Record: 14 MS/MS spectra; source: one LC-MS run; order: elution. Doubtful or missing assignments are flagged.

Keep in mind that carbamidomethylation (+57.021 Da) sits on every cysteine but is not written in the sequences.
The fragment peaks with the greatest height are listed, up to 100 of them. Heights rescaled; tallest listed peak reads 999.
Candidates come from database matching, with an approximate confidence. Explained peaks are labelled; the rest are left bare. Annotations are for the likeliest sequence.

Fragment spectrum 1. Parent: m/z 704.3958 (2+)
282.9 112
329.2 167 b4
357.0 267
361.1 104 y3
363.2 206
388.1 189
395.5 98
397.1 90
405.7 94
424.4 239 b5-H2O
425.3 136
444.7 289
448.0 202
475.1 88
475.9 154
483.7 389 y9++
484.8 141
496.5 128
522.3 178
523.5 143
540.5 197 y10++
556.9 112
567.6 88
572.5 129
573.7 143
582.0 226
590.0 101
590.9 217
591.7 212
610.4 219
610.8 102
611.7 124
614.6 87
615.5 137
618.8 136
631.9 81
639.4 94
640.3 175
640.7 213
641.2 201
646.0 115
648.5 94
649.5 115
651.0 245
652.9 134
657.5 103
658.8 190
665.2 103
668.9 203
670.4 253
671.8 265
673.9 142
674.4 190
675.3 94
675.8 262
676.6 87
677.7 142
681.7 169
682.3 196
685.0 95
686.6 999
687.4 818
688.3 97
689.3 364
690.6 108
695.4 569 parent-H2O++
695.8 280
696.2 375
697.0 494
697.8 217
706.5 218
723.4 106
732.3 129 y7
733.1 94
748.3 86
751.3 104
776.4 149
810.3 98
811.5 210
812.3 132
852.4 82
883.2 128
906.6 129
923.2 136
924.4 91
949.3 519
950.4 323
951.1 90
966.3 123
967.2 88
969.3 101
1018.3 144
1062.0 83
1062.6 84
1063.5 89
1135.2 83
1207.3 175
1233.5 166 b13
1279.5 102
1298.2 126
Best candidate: GATVLPHGTGRSVR, 0.99
Formula: C59H102N22O18; Precursor error: +2.0 ppm; Intensity explained: 11%; Bond coverage: 5 of 13; Organism: Escherichia coli; Order taken from the database: G1-V4, P6-H7, G8-R11, S12-V13

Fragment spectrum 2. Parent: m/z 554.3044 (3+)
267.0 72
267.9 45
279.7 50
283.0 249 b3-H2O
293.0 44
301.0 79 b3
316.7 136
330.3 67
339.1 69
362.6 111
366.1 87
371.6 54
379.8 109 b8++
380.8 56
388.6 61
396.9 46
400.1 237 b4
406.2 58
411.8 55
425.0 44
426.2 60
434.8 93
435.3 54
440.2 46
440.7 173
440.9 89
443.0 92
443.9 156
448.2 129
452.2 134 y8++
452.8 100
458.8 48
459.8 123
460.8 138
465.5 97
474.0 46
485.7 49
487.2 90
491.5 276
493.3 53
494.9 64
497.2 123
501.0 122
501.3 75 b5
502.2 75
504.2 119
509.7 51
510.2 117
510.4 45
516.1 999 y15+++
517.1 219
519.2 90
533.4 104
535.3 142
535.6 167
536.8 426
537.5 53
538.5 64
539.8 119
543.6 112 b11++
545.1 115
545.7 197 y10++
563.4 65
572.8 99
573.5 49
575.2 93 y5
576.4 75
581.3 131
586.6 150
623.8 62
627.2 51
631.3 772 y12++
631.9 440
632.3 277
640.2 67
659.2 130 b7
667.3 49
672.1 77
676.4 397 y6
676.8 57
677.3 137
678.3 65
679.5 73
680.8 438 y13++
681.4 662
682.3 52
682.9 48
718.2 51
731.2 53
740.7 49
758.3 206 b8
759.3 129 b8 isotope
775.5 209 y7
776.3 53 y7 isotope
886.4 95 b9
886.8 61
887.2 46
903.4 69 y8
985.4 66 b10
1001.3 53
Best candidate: DGKVTASVQVTNTGKR, 0.99
Formula: C68H121N23O25; Precursor error: +0.6 ppm; Intensity explained: 37%; Bond coverage: 10 of 15; Organism: Escherichia coli; Order taken from the database: G2-K3, N12-R16

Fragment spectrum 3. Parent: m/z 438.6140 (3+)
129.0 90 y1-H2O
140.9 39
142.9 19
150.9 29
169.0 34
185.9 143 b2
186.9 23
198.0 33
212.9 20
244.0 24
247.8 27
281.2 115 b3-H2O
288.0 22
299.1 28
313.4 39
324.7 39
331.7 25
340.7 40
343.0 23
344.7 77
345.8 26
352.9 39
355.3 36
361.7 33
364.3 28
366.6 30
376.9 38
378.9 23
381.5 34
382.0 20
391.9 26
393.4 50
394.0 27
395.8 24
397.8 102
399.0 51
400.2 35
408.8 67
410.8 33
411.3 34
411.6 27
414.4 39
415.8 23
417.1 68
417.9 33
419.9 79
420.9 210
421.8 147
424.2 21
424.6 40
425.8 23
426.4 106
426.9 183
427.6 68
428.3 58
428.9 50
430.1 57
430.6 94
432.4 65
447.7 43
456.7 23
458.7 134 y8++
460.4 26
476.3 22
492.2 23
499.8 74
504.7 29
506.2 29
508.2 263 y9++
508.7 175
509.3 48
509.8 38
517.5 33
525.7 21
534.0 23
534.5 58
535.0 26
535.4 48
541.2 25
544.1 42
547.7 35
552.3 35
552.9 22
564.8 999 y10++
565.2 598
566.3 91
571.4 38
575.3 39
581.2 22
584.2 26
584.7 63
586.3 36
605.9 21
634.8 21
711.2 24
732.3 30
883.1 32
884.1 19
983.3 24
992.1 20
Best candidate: GKLVTRIQTAVK, 0.99
Formula: C58H108N18O16; Precursor error: +0.8 ppm; Intensity explained: 27%; Bond coverage: 3 of 11; Organism: Escherichia coli; Order taken from the database: G1-K2, T5-K12

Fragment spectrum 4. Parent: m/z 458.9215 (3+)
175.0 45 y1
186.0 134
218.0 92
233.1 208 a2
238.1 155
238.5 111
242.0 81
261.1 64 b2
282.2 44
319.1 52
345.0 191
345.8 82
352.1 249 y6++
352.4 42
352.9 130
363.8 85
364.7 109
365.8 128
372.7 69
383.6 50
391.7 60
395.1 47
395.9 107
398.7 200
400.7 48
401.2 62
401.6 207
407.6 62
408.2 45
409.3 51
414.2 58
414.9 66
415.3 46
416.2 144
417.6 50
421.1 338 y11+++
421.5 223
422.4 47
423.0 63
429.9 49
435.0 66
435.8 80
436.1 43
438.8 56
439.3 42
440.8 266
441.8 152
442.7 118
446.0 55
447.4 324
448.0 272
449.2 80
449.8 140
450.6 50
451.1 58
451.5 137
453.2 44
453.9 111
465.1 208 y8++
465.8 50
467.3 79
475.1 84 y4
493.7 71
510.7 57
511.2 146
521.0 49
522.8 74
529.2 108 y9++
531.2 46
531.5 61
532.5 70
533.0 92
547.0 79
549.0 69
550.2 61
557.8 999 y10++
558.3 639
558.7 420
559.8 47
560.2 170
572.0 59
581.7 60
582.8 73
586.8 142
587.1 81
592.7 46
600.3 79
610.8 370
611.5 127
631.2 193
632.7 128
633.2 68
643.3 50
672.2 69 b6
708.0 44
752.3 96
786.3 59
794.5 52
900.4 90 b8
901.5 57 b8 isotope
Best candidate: LFGKPEIDGSRR, 0.99
Formula: C60H99N19O18; Precursor error: +0.8 ppm; Intensity explained: 21%; Bond coverage: 7 of 11; Organism: Escherichia coli; Order taken from the database: P5-E6, I7-D8, G9-R11

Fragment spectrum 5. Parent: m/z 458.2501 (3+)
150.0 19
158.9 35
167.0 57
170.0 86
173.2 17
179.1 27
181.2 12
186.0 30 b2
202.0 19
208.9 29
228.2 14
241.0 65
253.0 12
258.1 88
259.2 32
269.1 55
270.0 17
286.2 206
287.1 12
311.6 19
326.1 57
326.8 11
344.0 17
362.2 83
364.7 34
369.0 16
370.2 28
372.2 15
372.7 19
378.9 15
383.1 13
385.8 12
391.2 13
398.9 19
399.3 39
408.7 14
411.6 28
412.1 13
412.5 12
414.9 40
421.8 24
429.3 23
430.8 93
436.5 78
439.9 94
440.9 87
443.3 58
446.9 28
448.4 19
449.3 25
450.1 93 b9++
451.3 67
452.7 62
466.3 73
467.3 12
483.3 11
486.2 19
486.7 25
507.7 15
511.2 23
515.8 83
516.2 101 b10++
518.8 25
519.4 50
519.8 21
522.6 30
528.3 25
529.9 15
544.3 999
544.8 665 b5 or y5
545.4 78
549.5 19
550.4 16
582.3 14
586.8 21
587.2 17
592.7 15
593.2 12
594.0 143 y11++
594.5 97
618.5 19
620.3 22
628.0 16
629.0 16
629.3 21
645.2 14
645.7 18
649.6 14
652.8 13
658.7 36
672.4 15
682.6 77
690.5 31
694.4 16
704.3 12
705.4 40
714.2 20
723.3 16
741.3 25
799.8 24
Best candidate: NAMLDIGLAMPVK, 0.80; alternatively other, 0.20

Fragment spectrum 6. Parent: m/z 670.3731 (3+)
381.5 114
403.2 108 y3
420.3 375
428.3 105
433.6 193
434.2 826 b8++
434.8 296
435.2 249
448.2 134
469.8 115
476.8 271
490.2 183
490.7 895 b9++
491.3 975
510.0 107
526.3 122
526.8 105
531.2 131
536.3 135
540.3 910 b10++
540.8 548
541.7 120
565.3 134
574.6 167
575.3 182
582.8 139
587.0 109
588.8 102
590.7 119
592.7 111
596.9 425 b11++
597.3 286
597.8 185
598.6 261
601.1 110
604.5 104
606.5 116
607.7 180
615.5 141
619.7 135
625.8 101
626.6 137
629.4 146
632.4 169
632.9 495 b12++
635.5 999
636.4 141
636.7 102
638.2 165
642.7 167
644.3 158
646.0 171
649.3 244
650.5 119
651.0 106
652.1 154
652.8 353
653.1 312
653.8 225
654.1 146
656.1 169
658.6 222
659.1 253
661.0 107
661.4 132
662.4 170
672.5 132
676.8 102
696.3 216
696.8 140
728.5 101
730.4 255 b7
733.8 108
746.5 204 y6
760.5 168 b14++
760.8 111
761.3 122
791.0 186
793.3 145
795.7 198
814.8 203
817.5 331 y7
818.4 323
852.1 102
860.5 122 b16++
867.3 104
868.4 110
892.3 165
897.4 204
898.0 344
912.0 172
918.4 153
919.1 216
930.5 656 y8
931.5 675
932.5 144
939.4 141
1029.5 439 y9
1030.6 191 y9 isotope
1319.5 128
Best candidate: ARLFGGQHLVIAQQSLDR, 0.99
Formula: C88H145N29O25; Precursor error: +0.4 ppm; Intensity explained: 26%; Bond coverage: 9 of 17; Organism: Escherichia coli; Order taken from the database: A1-Q7, D17-R18

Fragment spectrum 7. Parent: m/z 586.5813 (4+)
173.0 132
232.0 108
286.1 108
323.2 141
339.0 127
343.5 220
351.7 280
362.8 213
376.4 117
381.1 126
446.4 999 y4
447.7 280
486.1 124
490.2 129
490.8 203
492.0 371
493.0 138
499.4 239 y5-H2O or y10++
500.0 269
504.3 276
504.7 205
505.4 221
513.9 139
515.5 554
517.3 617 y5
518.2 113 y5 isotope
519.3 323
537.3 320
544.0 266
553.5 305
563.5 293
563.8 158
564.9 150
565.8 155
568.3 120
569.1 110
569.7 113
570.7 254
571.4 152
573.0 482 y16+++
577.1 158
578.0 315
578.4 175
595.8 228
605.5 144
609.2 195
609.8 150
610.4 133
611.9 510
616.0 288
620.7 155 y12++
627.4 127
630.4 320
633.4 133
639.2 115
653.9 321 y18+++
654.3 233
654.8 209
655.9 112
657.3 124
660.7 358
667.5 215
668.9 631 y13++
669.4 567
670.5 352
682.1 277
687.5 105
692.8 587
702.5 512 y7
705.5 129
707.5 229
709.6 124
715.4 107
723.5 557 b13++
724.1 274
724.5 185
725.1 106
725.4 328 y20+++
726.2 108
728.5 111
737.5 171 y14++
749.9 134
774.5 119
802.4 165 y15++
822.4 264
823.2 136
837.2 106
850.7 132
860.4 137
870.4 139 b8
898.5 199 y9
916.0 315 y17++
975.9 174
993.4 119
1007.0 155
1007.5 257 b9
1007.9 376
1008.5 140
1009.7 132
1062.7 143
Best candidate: GLDVKDLEHPIEVPVGKATLGR, 0.99
Formula: C104H175N29O32; Precursor error: +0.1 ppm; Intensity explained: 27%; Bond coverage: 12 of 21; Organism: Escherichia coli; Order taken from the database: G1-L2, D3-V4, I11-V13, P14-V15, G16-K17, T19-R22

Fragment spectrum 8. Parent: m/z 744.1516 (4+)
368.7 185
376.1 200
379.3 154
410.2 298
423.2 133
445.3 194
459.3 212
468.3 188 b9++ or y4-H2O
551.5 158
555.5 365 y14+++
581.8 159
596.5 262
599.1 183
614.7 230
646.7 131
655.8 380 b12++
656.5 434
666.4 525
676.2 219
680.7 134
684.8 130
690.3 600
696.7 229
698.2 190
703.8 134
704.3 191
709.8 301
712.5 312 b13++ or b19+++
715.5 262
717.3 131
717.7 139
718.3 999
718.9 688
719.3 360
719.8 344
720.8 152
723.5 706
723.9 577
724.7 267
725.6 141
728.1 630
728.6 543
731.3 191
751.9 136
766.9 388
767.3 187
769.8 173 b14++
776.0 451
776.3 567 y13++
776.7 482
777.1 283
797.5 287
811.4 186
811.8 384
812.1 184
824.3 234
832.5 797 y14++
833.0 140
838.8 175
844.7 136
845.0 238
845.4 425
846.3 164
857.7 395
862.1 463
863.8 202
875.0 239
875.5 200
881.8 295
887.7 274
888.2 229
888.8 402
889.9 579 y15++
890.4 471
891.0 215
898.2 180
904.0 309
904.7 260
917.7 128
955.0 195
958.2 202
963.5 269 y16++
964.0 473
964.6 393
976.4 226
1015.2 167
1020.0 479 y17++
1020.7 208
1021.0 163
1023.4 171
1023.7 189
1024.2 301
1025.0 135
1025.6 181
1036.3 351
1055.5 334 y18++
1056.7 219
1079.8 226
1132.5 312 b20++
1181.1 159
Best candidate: EALKTAHIALM(+15.99)DIDPTRLEESHIVVR, 0.99
Formula: C129H217N37O41S; Precursor error: +0.7 ppm; Intensity explained: 16%; Bond coverage: 8 of 25; Organism: Escherichia coli; Order taken from the database: E1-I8, P15-E20, S21-R26

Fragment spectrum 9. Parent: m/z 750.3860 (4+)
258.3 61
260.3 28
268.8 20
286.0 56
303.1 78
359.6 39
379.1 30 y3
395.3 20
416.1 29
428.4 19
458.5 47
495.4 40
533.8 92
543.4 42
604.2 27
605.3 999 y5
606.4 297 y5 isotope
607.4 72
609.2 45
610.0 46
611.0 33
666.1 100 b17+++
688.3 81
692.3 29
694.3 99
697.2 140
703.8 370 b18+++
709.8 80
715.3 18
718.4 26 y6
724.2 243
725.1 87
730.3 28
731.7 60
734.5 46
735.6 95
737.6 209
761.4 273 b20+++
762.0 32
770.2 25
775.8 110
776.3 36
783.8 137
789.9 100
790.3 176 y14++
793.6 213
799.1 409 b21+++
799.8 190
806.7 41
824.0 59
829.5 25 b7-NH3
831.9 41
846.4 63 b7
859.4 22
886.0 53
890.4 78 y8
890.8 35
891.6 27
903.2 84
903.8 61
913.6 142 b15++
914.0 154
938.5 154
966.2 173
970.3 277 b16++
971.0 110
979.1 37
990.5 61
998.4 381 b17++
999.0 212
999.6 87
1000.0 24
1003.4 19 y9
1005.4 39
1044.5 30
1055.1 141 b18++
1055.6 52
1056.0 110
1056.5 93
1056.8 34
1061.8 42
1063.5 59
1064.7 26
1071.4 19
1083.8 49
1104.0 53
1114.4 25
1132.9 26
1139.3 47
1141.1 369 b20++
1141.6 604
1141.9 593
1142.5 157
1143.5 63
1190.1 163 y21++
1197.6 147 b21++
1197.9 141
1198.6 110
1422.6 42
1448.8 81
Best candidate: KAEQYLLENETTKNYLGIDGIPEFGR, 0.99
Formula: C134H208N34O44; Precursor error: +2.2 ppm; Intensity explained: 40%; Bond coverage: 10 of 25; Organism: Escherichia coli; Order taken from the database: K1-Y5, E8-T12, K13-Y15, D19-G20, P22-E23, F24-R26

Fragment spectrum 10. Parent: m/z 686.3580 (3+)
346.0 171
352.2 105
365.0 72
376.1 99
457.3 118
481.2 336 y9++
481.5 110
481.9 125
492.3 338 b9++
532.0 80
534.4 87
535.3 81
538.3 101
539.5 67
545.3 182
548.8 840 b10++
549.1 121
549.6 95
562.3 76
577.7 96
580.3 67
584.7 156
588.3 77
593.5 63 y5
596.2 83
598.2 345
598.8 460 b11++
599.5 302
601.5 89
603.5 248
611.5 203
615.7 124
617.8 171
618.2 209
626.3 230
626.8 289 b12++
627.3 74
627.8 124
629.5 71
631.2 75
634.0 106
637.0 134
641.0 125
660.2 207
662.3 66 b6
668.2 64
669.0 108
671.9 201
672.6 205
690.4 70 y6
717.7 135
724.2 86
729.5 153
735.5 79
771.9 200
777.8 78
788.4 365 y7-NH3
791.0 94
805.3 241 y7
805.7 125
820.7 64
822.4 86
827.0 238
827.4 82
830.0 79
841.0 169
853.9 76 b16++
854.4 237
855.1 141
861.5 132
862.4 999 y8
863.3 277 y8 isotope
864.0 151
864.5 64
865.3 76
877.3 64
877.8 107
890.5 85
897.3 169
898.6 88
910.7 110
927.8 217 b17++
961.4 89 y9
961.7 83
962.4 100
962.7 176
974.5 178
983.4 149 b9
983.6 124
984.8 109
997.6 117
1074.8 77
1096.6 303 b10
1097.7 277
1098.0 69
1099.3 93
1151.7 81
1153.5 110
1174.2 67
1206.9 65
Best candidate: GVDKYVSAYLVGDPLEFGK, 0.99
Formula: C96H145N21O29; Precursor error: +0.2 ppm; Intensity explained: 33%; Bond coverage: 9 of 18; Organism: Escherichia coli; Order taken from the database: G1-V6, S7-Y9, L15-E16, G18-K19

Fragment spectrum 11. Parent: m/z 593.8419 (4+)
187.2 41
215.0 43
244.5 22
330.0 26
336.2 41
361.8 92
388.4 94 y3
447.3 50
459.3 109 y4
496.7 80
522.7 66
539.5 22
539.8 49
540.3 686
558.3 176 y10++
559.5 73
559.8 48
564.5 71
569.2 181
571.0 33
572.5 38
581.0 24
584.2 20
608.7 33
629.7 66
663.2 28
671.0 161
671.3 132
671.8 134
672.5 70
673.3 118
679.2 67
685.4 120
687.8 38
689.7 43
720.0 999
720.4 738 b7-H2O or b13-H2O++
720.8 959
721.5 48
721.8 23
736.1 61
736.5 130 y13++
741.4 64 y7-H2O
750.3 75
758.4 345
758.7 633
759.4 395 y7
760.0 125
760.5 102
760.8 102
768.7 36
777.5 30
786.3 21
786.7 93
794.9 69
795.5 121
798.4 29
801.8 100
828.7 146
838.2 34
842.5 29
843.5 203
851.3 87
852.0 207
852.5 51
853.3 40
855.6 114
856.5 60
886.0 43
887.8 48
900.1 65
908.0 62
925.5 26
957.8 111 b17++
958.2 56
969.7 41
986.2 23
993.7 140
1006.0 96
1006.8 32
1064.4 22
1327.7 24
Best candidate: WGVGKPLYQDLISRTKAALQK, 0.90
Formula: C109H178N30O29; Precursor error: +0.4 ppm; Intensity explained: 18%; Bond coverage: 5 of 20; Order taken from the database: W1-Y8, Q9-L11, I12-R14, T15-A17, L19-K21

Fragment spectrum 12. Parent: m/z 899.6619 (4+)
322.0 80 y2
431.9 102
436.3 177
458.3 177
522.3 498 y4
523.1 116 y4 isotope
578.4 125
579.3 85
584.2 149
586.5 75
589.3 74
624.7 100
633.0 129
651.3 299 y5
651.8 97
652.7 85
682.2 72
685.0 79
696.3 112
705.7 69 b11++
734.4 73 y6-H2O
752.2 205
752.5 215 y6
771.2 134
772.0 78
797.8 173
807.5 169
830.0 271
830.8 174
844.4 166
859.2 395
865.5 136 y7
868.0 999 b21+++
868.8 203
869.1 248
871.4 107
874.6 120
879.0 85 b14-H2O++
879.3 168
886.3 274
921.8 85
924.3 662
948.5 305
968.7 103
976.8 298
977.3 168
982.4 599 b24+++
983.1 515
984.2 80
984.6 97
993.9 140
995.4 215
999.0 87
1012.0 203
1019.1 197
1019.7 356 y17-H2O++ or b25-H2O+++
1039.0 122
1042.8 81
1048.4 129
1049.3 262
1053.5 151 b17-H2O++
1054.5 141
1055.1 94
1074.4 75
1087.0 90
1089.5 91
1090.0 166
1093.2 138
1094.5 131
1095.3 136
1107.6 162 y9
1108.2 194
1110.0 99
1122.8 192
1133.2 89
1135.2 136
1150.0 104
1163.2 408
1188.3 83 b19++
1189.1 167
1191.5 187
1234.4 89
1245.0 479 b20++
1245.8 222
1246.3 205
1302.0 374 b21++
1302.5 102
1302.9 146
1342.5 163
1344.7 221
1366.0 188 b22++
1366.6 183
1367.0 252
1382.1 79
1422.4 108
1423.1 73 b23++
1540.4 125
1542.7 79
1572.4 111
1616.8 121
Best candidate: HNPEFTM(+15.99)MELYMAYADYHDLIELTESLFR, 0.50; alternatively HNPEFTMM(+15.99)ELYMAYADYHDLIELTESLFR, 0.45
These differ only in where the modification sits.
Organism: Escherichia coli

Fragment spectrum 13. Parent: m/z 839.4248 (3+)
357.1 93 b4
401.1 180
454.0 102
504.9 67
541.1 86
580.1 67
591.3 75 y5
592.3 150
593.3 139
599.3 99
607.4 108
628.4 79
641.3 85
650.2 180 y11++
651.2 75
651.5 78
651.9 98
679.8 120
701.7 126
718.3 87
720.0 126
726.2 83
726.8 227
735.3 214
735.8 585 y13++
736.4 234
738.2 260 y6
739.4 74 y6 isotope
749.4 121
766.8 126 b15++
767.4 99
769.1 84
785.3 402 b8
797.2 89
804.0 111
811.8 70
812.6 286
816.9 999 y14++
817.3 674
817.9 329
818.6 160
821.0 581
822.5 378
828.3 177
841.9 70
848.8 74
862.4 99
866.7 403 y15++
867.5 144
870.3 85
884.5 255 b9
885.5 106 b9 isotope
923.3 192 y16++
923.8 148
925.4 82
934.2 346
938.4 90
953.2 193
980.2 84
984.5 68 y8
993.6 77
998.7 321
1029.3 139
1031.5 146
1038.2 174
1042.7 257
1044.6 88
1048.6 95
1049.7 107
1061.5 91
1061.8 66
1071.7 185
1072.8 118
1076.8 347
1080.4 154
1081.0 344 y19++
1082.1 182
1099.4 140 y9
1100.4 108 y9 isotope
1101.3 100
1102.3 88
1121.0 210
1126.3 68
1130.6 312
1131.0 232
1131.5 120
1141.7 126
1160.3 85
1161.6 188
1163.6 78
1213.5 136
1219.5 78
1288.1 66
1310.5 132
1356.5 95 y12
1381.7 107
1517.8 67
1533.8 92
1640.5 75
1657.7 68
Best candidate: GSLVSDLIVYLGSIDFVM(+15.99)SDVDR, 0.99
Formula: C111H178N26O38S; Precursor error: +0.4 ppm; Intensity explained: 27%; Bond coverage: 11 of 22; Organism: Escherichia coli; Order taken from the database: G1-V4, S5-L7, S13-I14, F16-V17, S19-R23

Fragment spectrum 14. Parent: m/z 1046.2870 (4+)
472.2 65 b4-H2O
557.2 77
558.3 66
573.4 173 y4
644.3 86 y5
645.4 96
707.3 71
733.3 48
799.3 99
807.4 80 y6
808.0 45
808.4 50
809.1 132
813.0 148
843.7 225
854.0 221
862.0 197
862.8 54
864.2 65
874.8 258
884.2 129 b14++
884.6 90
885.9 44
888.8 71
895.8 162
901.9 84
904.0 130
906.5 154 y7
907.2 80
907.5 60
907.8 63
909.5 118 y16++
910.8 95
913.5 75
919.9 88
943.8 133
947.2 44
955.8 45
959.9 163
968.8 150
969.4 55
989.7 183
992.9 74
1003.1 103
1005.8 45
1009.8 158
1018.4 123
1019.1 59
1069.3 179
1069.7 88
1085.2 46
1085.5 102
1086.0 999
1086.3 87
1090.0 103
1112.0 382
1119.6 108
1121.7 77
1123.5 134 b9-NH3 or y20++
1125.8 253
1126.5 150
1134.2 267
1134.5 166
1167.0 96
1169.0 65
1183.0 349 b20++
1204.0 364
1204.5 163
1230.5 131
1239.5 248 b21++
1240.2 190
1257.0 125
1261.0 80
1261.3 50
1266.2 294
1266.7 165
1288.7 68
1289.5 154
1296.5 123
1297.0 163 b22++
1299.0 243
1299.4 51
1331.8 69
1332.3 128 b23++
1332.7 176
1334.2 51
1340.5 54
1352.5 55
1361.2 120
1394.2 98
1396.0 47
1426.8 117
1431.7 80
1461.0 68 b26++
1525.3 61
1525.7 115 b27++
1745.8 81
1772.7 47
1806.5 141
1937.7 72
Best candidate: LFNDDYFQPLRDELAVVAEELNAGSIEQVVYAWVLR, 0.90
Formula: C192H289N47O58; Precursor error: +1.9 ppm; Intensity explained: 16%; Bond coverage: 11 of 35; Organism: Escherichia coli; Order taken from the database: L1-L14, A15-E20, G24-I26, Q28-V29, W33-R36

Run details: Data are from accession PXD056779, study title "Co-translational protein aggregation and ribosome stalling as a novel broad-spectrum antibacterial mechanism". organism=Escherichia coli. Conditions of this sample: material: cells. Protease: trypsin. Spectrometer: LTQ Orbitrap Elite. Fragment m/z values are accurate only to about 0.5.